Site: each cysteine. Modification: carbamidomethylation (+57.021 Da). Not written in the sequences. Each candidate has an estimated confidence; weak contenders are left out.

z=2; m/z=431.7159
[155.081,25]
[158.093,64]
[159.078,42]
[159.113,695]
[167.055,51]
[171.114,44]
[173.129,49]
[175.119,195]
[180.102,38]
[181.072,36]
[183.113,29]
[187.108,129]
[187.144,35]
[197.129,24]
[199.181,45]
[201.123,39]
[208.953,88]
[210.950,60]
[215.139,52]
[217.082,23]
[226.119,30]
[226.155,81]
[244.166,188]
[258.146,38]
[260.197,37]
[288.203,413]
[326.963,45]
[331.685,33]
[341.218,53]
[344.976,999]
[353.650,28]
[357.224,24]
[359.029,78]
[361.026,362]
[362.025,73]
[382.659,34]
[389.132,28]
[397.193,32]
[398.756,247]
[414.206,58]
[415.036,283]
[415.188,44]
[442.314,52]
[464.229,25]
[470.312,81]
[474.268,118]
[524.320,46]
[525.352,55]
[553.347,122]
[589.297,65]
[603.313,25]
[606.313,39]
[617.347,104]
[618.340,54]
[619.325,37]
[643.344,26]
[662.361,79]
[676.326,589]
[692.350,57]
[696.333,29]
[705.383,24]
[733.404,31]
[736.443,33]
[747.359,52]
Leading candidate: SVSDADIR 0.99
Mods: none
Chemical formula: C34H59N11O15
Precursor mass error: -2.3 ppm
Share of listed intensity explained: 34%
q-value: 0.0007
Measured neutral mass: 861.417 Da
Annotation: 158.093 -> y1-NH3, 159.113 -> a2, 175.119 -> y1, 187.108 -> b2, 288.203 -> y2, 389.132 -> int. SDAD, 474.268 -> y4, 589.297 -> y5, 676.326 -> y6

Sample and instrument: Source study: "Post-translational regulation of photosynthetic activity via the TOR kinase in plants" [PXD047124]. Species of origin: Nicotiana benthamiana. Sample conditions: material: leaf; treatment: biotin labelling; time: 2 h; extract: streptavidin enrichment of biotinylated proteins. Protein digestion was performed with trypsin. MS instrument: Q Exactive | fragmentation: HCD.